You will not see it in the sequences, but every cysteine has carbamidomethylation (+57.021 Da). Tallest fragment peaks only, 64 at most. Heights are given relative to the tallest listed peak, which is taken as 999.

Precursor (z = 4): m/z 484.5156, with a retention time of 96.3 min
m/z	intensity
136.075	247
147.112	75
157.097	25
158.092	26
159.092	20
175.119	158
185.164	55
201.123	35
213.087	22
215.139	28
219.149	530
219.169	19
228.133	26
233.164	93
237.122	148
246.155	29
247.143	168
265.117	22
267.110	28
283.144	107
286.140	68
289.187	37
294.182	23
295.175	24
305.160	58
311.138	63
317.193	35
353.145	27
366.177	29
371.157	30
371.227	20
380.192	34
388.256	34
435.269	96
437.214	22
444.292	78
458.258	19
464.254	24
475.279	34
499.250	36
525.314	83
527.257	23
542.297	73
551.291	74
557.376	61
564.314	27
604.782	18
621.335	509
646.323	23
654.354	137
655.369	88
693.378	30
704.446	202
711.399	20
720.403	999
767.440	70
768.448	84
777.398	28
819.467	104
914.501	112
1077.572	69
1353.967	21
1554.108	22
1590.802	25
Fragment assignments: 147.112 is y1 +K | 289.187 is y3 +AA | 388.256 is y4 +V | 525.314 is y5 +H | 654.354 is y6 +E | 767.440 is y7 +I | 914.501 is y8 +F | 1077.572 is y9 +Y | 711.399 is b7 | 201.123 is y2-NH3 | 371.227 is y4-NH3 | 185.164 is a2 | 136.075 is imm(Y)
Best candidate: VLKPDGTFYFIEHVAAK - 99%
Mods: none | Elemental formula: C93H139N21O24 | Precursor error: +1.6 ppm | Explained intensity: 18% | Cleavages seen: 9 of 16 | Protein match: Methyltransferase-like protein 7A (MEDL_64944, A0A8S3V5G0) | Residues: 173-189 | Taxon: Mytilus edulis | Observed mass: 1934.033 Da

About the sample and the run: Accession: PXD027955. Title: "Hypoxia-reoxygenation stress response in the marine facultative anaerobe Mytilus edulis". Sample species: Mytilus edulis. Experimental condition: material: digestive gland mitochondria; extract: phosphoprotein enrichment; treatment: hypoxia-reoxygenation (10 min anoxia, 15 min reoxygenation). Enzyme used for proteolysis: trypsin. Data were collected on Q Exactive.